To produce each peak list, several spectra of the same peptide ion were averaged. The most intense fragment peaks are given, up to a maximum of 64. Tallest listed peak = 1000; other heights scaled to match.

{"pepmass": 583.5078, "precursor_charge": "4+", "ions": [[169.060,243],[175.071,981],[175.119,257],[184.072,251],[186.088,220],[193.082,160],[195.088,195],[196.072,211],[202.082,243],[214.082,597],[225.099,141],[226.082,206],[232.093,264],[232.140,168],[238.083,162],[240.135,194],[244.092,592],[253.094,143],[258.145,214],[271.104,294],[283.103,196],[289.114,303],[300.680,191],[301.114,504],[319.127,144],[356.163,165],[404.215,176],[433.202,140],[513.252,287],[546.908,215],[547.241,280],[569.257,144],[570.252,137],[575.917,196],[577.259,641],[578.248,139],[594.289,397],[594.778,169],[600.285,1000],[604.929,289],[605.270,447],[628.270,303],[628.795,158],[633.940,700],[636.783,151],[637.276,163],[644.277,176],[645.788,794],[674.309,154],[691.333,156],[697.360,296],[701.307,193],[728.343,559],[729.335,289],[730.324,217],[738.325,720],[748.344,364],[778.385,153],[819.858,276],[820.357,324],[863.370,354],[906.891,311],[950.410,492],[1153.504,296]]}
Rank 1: SSSGLSSSYGQHGSGSHQSSGHGR - very strong
Modifications: none
Formula: C91H139N35O38
Source protein: Hornerin (HRNR, Q86YZ3)
Taxon: Homo sapiens
Fragment assignments: b2 (175.071); y1 (175.119); int(GSG-H2O) (184.072); int(GQ) (186.088); int(HG) (195.088); int(GSG) (202.082); int(SSG-H2O) (214.082); int(SH) (225.099); int(SSG) (232.093); y2 (232.140); int(SGL-H2O) (240.135); b3-H2O (244.092); int(SGL) (258.145); int(GSGS) (289.114); b4-H2O (301.114); b4 (319.127); y7-NH3 2+ (356.163); y8 2+ (433.202); y5 (513.252); y16 3+ (546.908); y16 3+ M+1 (547.241); y17 3+ (575.917); y12 2+ (577.259); y6 (600.285); y18 3+ (604.929); y18 3+ M+1 (605.270); y19 3+ (633.940); y13-H2O 2+ (636.783); y13-NH3 2+ (637.276); y13 2+ (645.788); y14-NH3 2+ (701.307); y7 (728.343); y7 M+1 (729.335); y15 2+ (738.325); y16 2+ (819.858); y16 2+ M+1 (820.357); y17 2+ (863.370); y18 2+ (906.891); y19 2+ (950.410); y12 (1153.504)

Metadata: The sample was taken from Homo sapiens. Fragmentation method: HCD.